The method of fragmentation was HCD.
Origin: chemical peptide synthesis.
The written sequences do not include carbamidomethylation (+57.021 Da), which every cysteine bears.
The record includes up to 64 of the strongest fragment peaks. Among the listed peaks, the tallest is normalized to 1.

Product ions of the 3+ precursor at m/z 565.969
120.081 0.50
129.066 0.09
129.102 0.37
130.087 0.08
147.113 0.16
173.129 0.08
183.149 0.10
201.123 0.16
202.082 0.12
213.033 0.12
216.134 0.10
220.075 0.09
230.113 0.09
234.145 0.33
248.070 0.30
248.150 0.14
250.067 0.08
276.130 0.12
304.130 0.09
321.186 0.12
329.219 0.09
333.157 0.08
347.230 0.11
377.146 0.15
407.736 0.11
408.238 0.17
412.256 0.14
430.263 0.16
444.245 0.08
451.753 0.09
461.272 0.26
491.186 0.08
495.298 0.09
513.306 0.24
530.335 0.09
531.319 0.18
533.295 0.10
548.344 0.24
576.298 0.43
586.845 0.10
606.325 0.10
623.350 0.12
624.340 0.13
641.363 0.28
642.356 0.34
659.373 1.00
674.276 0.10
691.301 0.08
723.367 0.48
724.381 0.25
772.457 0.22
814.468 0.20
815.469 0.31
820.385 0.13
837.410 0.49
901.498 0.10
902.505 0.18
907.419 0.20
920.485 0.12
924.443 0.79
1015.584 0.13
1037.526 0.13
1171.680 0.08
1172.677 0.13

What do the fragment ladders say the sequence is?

The precursor is at m/z 565.969, its charge is 3+, and its neutral mass is 1694.885 Da.

Stepping through the y ions from the C-terminus, beginning from water plus a proton (19.018):
y1 147.113: +128.095 = K
y2 234.145: +87.032 = S
y3 347.230: +113.085 = L/I
y4 461.272: +114.042 = N
y5 576.298: +115.026 = D
y6 723.367: +147.069 = F
y7 837.410: +114.043 = N
y8 924.443: +87.033 = S
y9 1037.526: +113.083 = L/I
Delta (MH+ - last y): 658.37 = residues left unassigned

b ladder from the N-terminus, baseline proton = 1.007:
b2 216.134: +215.127 = a gap that may be K + S (this step gives no order)
b3 329.219: +113.085 = L/I
b4 430.263: +101.044 = T
b5 531.319: +101.056 = T
b6 659.373: +128.054 = Q
b7 772.457: +113.084 = L/I

Combined: <gap 215.127>LTTQLSNFDNLSK. These steps give only the mass of each gap. Mass does not tell L from I, so L stands for either.

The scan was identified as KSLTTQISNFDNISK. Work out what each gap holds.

- KS: calculated 215.127, observed 215.127
The peptide's calculated mass is 1694.884 Da.

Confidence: high, 99%
Identified fragments:
- b(6), 659.373
- y(8), 924.443
- immonium F, 120.081
- y(7), 837.410
- y(6), 723.367
- y(5), 576.298
- y(1)-H2O, 129.102
- y(2), 234.145
- b(6)-H2O, 641.363
- y(4), 461.272
- b(5)-H2O, 513.306
- b(7), 772.457
- y(8)-NH3, 907.419
- b(5), 531.319
- b(4), 430.263
- internal-SL, 201.123
- y(1), 147.113
- internal-NFD, 377.146
- b(4)-H2O, 412.256
- y(7)-NH3, 820.385
- y(9), 1037.526
- b(6)-H2O 2+, 321.186
- internal-SN, 202.082
- y(3), 347.230
- b(2), 216.134
- b(3), 329.219
- internal-TQ, 230.113
- internal-NFDN, 491.186
- y(1)-NH3, 130.087
- y(4)-NH3, 444.245
- internal-SL-CO, 173.129